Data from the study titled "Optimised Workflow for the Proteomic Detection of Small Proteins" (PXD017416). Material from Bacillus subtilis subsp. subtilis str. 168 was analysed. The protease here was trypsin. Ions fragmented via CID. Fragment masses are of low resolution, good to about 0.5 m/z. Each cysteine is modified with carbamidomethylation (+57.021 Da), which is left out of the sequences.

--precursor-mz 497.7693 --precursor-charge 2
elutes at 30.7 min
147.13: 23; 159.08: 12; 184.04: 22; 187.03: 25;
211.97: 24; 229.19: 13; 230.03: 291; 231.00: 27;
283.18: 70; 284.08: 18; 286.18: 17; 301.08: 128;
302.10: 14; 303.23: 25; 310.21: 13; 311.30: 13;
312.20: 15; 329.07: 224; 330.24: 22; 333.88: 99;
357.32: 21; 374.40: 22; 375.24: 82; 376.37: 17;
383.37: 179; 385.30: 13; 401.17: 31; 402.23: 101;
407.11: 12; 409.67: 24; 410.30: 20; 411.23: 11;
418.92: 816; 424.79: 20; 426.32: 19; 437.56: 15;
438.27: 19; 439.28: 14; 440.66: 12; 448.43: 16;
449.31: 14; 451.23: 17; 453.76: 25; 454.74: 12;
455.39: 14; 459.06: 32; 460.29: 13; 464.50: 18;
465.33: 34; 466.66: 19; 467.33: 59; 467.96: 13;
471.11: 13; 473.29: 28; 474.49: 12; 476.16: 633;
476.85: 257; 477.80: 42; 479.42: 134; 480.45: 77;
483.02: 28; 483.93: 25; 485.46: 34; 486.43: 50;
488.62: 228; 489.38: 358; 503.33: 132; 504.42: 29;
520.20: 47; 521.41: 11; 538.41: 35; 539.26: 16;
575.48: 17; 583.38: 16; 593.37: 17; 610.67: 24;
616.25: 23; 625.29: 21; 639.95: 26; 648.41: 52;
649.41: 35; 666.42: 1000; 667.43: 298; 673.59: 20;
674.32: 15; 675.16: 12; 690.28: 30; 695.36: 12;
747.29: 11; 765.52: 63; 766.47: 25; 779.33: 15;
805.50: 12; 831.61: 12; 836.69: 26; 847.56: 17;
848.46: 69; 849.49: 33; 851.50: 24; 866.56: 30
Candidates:
  [Carbamyl]-DAVYTVRK	0.85
PTMs: carbamylation on the N-terminus
Calculated mass: 993.5243 Da
Mass error: -0.3 ppm
Share of listed intensity explained: 55%
Bonds covered: 7 of 7
Protein: Malonyl CoA-acyl carrier protein transacylase (fabD, P71019)
Protein positions: 108-115
Taxon: Bacillus subtilis
Identified fragments:
m/z 147.13: y1
m/z 211.97: b2-H2O
m/z 230.03: b2
m/z 301.08: a3
m/z 303.23: y2
m/z 329.07: b3
m/z 333.88: y5++
m/z 383.37: y6++
m/z 402.23: y3
m/z 418.92: y7++
m/z 488.62: parent-H2O++
m/z 503.33: y4
m/z 504.42: y4 13C
m/z 648.41: y5-H2O
m/z 666.42: y5
m/z 667.43: y5 13C
m/z 765.52: y6
m/z 766.47: y6 13C
m/z 848.46: b7
m/z 849.49: b7 13C